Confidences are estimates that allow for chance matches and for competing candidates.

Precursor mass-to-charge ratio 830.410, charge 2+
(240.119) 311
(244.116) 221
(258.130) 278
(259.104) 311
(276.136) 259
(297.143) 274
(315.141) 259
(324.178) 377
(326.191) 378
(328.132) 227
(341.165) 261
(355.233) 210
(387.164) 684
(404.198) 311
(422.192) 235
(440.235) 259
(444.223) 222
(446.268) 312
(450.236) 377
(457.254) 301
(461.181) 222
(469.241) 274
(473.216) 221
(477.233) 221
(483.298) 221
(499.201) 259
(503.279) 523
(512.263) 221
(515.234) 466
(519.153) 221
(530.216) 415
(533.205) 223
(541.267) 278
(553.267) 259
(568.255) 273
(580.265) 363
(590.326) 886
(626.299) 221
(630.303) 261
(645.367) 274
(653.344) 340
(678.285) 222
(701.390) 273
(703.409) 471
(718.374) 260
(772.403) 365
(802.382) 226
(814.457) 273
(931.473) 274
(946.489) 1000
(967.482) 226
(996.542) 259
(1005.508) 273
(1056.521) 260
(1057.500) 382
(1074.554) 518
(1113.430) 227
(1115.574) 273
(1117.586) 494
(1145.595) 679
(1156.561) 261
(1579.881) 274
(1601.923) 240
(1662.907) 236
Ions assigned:
b2: 259.104
b3: 387.164
y4: 446.268
b4: 515.234
b5-H2O: 568.255
y6: 590.326
y7: 703.409
y8-NH3: 814.457
y9: 946.489
y10: 1074.554
y11: 1145.595
Peptide: (-17.03)-QFQQAQDQLSGALSR, 99%
Mods: cyclisation to pyroglutamate on the N-terminus; Calculated mass: 1658.8012 Da; Bond coverage: 8 of 14; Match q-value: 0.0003

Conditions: Native proteomes of marine sediment microbial communities from sites along a latitudinal temperature gradient were analysed by shotgun proteomics. The study asks whether enzyme thermal adaptation to habitat temperature (mean annual temperature and variability) explains microbiome thermal plasticity. Sample conditions: organism: marine sediment microbial community; material: marine sediment proteome. The digest was prepared with trypsin. Instrument of acquisition: TripleTOF 5600.